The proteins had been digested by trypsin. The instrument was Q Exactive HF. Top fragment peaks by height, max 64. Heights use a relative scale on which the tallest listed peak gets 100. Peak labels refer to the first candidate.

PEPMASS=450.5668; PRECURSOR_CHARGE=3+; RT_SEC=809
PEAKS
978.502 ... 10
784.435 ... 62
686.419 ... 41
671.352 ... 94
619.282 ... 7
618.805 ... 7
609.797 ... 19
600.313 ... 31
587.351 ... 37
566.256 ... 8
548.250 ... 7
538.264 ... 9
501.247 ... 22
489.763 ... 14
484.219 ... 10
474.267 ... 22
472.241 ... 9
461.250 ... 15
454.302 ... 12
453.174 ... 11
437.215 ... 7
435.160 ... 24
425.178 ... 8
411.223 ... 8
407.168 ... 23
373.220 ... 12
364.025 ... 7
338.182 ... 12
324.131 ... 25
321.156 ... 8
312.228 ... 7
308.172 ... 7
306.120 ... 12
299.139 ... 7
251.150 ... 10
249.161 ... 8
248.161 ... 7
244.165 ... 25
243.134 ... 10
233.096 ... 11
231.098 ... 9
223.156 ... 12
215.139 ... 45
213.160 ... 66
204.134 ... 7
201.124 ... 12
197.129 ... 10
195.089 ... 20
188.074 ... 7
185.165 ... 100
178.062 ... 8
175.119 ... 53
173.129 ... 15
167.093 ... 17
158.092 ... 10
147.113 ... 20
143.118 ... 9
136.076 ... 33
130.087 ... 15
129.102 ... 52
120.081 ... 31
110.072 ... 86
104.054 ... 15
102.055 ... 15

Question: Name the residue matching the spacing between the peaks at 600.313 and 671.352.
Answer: Observed difference: 71.039. Matching residue: alanine (A). Residue mass: 71.037.

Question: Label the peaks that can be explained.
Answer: 671.352: y5, 110.072: imm(H), 784.435: y6, 175.119: y1, 215.139: a2, 136.076: imm(Y), 600.313: y4, 324.131: EGH internal, 501.247: y3, 195.089: GH internal, 609.797: y10-H2O^2, 167.093: GH-CO internal, 102.055: imm(E), 461.250: y7^2, 489.763: y8^2, 223.156: HL-CO internal, 338.182: y2, 306.120: EGH-H2O internal, 453.174: EEGH internal, 484.219: y3-NH3, 243.134: b2, 251.150: HL internal, 158.092: y1-NH3, 538.264: a5, 321.156: y2-NH3, 566.256: b5, 308.172: GHL internal, 548.250: b5-H2O, 437.215: EGHL internal, 618.805: y10^2

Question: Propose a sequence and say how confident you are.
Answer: IEEGHLAVYYR
Certainty: very high

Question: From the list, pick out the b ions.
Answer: b2 and b5.